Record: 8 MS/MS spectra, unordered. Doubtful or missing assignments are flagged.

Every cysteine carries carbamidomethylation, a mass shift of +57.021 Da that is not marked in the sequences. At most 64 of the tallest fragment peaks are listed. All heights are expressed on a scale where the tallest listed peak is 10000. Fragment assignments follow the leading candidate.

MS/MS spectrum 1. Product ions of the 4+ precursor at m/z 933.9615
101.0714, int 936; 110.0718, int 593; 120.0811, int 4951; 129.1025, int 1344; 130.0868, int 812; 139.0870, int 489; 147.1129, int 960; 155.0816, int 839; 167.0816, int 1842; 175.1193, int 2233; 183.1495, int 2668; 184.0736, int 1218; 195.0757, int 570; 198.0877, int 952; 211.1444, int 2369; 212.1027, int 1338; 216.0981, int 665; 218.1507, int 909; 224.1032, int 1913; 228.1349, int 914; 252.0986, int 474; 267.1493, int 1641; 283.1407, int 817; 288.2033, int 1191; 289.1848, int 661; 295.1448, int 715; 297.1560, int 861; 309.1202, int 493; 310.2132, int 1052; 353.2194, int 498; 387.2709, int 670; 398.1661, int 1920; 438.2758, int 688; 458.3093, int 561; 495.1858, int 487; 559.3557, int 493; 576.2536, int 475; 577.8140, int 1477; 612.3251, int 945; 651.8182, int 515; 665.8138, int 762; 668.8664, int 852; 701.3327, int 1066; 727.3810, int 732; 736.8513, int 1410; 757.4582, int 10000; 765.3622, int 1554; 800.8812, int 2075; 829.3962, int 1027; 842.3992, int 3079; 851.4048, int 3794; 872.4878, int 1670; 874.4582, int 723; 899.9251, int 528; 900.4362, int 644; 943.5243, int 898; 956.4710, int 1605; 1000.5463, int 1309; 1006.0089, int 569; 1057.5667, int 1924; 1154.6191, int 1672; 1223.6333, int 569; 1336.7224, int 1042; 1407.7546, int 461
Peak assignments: nothing assigned
Peptide: unidentified

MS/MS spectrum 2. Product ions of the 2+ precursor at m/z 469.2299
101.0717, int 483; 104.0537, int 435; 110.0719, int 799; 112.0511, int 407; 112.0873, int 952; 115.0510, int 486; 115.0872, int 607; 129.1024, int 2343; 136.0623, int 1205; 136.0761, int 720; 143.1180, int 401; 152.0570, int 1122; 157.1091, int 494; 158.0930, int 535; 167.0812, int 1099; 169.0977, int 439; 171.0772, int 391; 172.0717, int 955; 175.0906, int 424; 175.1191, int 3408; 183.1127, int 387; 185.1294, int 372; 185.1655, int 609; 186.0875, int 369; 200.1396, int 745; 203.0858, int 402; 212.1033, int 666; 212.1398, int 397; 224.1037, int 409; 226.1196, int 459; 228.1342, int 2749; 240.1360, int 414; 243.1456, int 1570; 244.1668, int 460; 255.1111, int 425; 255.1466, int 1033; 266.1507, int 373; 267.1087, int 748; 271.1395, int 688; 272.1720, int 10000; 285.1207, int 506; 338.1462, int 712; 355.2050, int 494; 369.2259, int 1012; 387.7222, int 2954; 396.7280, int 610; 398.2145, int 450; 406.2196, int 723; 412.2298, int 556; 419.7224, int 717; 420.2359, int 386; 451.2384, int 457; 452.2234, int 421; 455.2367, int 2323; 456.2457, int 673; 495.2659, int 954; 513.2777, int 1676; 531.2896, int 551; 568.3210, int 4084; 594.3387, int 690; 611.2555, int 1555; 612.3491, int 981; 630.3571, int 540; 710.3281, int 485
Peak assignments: 175.1191 = y1 +R, 272.1720 = y2 +P, 611.2555 = y5 +GTT(ph), 710.3281 = y6 +V, 115.0510 = b2 +GG, 228.1342 = b3 +I, 157.1091 = y1-H2O, 158.0930 = y1-NH3, 255.1466 = y2-NH3, 355.2050 = y3-H3PO4, 513.2777 = y5-H3PO4, 612.3491 = y6-H3PO4, 200.1396 = a3, 420.2359 = p-H3PO4^2+, 112.0873 = R-NH3 immonium
Peptide: GGIVGTT(ph)PR
Confidence: strong, 95%
Could also be: none
Mods: phosphorylation on T7 | Formula: C36H65N12O15P | Theoretical neutral mass: 936.4430 Da | Precursor mass error: +2.4 ppm

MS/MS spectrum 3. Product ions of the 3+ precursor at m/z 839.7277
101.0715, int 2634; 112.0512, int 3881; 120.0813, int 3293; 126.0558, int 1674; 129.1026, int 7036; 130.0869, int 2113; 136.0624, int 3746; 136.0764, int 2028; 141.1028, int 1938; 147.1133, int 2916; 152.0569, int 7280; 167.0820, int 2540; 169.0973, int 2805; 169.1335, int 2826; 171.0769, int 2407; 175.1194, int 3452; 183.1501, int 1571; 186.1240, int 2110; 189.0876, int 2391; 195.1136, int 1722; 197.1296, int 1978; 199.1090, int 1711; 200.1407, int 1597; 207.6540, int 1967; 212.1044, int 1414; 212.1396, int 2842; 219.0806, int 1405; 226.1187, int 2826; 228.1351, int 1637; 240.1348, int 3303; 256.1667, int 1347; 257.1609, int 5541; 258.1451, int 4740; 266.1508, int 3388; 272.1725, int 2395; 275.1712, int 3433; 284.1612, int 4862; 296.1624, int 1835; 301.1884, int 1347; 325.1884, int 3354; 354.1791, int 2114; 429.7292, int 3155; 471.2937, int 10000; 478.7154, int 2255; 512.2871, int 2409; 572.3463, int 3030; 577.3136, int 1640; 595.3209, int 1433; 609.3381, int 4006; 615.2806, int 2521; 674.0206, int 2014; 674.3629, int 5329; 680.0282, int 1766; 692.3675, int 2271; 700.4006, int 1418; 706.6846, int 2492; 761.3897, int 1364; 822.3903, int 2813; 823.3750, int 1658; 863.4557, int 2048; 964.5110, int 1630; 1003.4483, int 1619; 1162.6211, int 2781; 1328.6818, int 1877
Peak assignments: 147.1133 = y1 +K, 275.1712 = y2 +Q, 471.2937 = y4 +PV, 572.3463 = y5 +T, 700.4006 = y6 +Q, 863.4557 = y7 +Y, 964.5110 = y8 +T, 1162.6211 = y10 +PT, 129.1026 = y1-H2O, 130.0869 = y1-NH3, 257.1609 = y2-H2O, 258.1451 = y2-NH3, 1328.6818 = y12-H3PO4, 171.0769 = b2-H3PO4, 284.1612 = b3-H3PO4, 266.1508 = internal-PPA, 325.1884 = internal-PVQ, 512.2871 = internal-PASAGK, 101.0715 = Q immonium, 136.0764 = Y immonium
Peptide: TS(ph)LPPASAGKTPS(ph)PTTYQTPVQK
Confidence: weak, 45%
Could also be: T(ph)SLPPASAGKTPS(ph)PTTYQTPVQK [very weak, 15%]; TS(ph)LPPASAGKT(ph)PSPTTYQTPVQK [very weak, 15%]; TSLPPASAGKT(ph)PS(ph)PTTYQTPVQK [very weak, 5%]; something else [very weak, 20%]
The doubt is over which residue is modified.

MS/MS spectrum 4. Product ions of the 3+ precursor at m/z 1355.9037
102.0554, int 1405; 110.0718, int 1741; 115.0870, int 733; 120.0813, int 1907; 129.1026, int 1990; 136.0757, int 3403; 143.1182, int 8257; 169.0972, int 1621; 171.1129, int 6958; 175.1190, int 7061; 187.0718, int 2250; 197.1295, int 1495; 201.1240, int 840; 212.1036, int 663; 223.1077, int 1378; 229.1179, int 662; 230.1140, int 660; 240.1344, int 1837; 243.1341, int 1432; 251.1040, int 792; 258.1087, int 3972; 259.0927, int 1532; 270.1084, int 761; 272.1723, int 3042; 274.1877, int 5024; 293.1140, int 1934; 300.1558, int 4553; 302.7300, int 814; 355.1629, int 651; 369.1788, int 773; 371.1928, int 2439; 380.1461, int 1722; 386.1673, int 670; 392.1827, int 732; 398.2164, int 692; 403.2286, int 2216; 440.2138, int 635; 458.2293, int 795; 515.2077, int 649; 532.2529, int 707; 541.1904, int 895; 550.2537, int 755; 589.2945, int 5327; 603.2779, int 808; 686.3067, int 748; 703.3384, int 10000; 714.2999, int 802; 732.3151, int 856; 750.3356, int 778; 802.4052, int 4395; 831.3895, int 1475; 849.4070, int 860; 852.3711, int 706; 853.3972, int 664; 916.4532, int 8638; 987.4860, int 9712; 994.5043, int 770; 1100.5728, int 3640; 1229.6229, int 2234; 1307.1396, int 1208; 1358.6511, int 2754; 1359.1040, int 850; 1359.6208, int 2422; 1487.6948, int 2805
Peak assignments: nothing assigned
Peptide: no peptide assigned

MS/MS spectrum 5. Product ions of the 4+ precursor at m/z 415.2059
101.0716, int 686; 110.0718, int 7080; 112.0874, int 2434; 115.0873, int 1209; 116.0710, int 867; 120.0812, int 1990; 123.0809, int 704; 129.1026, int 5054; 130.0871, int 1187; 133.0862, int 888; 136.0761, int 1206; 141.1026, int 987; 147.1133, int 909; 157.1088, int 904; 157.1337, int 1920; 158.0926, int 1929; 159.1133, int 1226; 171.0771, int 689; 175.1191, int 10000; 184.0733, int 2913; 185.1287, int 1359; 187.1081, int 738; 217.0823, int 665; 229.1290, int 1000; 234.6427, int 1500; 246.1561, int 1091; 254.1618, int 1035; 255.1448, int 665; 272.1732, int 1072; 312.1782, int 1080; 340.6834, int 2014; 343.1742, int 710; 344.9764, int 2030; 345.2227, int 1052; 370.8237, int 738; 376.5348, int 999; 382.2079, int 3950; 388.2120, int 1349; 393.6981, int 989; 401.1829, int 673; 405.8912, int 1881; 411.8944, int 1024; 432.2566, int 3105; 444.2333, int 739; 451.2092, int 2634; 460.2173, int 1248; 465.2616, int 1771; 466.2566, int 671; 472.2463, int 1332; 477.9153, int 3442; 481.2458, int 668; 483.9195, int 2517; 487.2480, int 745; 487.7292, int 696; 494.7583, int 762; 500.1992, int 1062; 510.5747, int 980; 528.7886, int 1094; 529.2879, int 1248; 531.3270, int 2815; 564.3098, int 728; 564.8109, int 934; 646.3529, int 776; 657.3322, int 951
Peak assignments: 175.1191 = y1 +R, 246.1561 = y2 +A, 345.2227 = y3 +V, 432.2566 = y4 +S, 531.3270 = y5 +V, 646.3529 = y6 +D, 510.5747 = y13^3+, 157.1088 = y1-H2O, 158.0926 = y1-NH3, 229.1290 = y2-NH3, 460.2173 = internal-DSTR, 112.0874 = R-NH3 immonium
Peptide: KTDSTRRS(ph)DVSVAR
Confidence: weak, 40%
Could also be: KT(ph)DSTRRSDVSVAR [very weak, 25%]; KTDS(ph)TRRSDVSVAR [very weak, 20%]; KTDST(ph)RRSDVSVAR [very weak, 15%]
The doubt is over which residue is modified.

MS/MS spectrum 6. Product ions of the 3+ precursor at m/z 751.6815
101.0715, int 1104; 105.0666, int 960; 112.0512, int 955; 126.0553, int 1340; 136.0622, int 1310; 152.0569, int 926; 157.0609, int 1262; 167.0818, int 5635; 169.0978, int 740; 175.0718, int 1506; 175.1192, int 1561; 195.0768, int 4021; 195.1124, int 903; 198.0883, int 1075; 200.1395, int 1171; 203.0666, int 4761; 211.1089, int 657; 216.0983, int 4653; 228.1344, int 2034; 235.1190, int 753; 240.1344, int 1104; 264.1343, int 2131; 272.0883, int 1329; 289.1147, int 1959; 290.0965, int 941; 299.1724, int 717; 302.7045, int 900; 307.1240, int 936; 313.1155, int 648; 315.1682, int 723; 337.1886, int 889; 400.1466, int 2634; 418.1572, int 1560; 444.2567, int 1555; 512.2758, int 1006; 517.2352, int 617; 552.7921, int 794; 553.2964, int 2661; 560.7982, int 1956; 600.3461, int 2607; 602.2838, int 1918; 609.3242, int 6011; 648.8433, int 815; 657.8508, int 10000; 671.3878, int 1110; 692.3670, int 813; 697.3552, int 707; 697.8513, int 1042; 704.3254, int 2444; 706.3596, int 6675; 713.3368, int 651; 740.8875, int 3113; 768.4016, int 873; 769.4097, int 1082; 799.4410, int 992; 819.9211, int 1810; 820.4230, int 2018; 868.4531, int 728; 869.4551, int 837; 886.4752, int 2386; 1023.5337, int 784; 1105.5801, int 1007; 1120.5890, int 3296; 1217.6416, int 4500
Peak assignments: 175.1192 = y1 +R, 600.3461 = y6, 671.3878 = y7 +A, 799.4410 = y8 +Q, 886.4752 = y9 +S, 1023.5337 = y10 +H, 512.2758 = y10^2+, 1120.5890 = y11 +P, 560.7982 = y11^2+, 1217.6416 = y12 +P, 609.3242 = y12^2+, 657.8508 = y13^2+ +P, 203.0666 = b2 +SD, 290.0965 = b3 +S, 418.1572 = b4 +Q, 869.4551 = y9-NH3, 648.8433 = y13-H2O^2+, 692.3670 = y14-H3PO4^2+, 740.8875 = y15-H3PO4^2+, 819.9211 = y17-H3PO4^2+, 272.0883 = b3-H2O, 400.1466 = b4-H2O, 175.0718 = a2, 169.0978 = internal-AP, 195.1124 = internal-PP, 198.0883 = internal-SQ-H2O, 200.1395 = internal-QV-CO, 216.0983 = internal-SQ, 228.1344 = internal-QV, 235.1190 = internal-PH, 315.1682 = internal-SQV, 101.0715 = Q immonium, 820.4230 = y17-H3PO4^2+ isotope
Peptide: SDSQVSAPS(ph)PPPHSQAPGGLTR
Confidence: very strong, 98%
Could also be: none
Mods: phosphorylation on S9 | Formula: C91H146N29O36P | Theoretical neutral mass: 2252.0223 Da | Precursor mass error: +0.2 ppm

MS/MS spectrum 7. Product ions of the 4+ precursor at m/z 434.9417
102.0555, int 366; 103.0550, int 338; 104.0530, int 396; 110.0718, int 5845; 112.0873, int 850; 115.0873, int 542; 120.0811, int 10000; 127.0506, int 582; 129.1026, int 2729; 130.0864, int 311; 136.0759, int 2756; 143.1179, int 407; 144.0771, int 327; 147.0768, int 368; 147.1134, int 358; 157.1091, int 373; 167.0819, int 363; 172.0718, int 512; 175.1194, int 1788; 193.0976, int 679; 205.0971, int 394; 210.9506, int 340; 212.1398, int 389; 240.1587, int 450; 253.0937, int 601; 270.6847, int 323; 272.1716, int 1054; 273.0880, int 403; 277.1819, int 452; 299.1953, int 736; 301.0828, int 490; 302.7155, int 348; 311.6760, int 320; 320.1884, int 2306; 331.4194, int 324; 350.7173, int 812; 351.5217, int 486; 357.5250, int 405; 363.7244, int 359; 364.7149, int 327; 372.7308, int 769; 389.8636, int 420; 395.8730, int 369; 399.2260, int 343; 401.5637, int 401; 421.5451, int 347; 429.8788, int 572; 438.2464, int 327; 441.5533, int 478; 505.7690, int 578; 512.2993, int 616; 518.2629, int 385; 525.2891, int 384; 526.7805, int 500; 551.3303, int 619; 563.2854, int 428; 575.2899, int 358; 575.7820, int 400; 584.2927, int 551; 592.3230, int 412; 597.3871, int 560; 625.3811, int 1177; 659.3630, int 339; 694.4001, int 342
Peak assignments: nothing assigned
Peptide: not identified

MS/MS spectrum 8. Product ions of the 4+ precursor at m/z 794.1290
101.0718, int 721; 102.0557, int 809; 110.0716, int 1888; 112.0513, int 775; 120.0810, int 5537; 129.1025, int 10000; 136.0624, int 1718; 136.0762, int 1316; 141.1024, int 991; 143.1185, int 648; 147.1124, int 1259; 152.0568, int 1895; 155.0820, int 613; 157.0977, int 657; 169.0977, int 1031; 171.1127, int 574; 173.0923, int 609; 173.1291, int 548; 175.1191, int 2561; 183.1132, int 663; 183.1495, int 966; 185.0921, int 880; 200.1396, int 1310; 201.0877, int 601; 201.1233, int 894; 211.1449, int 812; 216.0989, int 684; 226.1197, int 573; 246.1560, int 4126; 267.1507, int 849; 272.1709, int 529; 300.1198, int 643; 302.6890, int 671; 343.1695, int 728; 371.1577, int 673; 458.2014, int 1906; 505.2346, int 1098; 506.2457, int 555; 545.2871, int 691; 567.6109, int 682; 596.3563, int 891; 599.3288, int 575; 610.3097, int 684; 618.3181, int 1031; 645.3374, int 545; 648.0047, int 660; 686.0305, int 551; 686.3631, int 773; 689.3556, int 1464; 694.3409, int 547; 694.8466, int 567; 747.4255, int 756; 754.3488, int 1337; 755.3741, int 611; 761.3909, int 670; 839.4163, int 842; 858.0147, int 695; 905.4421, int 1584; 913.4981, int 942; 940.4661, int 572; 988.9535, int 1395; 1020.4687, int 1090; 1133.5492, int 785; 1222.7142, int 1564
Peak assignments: nothing assigned
Peptide: no confident match

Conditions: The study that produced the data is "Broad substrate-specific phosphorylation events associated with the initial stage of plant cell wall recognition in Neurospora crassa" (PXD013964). The sample material stems from Neurospora crassa. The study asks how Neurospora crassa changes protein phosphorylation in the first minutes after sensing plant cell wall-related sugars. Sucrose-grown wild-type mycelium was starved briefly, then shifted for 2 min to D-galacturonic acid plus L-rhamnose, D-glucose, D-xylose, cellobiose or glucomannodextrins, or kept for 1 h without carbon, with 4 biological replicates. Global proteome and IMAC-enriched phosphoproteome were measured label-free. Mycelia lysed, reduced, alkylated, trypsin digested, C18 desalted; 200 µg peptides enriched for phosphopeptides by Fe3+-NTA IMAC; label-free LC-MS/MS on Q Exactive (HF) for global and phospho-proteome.